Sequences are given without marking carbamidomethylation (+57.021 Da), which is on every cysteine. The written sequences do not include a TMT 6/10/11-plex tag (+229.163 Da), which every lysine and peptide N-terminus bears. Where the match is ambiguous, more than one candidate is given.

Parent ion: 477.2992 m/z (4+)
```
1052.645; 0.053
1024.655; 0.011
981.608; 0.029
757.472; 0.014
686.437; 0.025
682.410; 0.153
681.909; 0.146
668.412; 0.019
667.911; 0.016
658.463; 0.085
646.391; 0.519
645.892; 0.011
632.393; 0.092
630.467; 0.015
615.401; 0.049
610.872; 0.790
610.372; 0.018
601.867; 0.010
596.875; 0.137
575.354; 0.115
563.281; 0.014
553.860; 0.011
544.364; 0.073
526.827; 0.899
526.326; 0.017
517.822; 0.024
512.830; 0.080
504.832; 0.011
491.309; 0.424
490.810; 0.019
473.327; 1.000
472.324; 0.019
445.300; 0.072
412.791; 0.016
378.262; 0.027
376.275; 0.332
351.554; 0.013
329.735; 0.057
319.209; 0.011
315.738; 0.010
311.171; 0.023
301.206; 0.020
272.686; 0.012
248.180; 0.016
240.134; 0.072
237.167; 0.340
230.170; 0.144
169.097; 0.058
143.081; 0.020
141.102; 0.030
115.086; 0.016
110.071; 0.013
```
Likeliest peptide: AKPPEAPAAAAPK (secure, 99%)
Mods: only the fixed ones
Formula: C79[13C]12H151N18[15N]3O22
Monoisotopic mass: 1905.1656 Da
Mass error: +1.1 ppm
Explained intensity: 90%
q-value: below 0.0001
Protein: Dihydrolipoyllysine-residue succinyltransferase component of 2-oxoglutarate dehydrogenase complex, mitochondrial (DLST, A0ABI8ACZ6)
Protein positions: 158-170
Protein's organism: Felis catus
Peak assignments:
- 376.275: y1
- 473.327: y2
- 237.167: y2²⁺
- 544.364: y3
- 272.686: y3²⁺
- 615.401: y4
- 686.437: y5
- 757.472: y6
- 301.206: b1
- 658.463: b2
- 329.735: b2²⁺
- 378.262: b3²⁺
- 981.608: b5
- 491.309: b5²⁺
- 1052.645: b6
- 526.827: b6²⁺
- 575.354: b7²⁺
- 610.872: b8²⁺
- 646.391: b9²⁺
- 681.909: b10²⁺
- 517.822: b6-H2O²⁺
- 601.867: b8-H2O²⁺
- 630.467: a2
- 1024.655: a6
- 115.086: int AA-CO
- 141.102: int AP-CO
- 143.081: int AA
- 169.097: int AP
- 240.134: int APA
- 311.171: int APAA
- 563.281: int PPEAPA
- 230.170: whole tag
- 682.410: b10²⁺ isotope

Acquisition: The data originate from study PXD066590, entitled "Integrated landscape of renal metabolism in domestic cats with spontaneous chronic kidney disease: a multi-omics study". The sample was prepared from Felis catus. Sample details: material: kidney cortex. Digestion: trypsin. Mass spectrometer used: Orbitrap Fusion Lumos.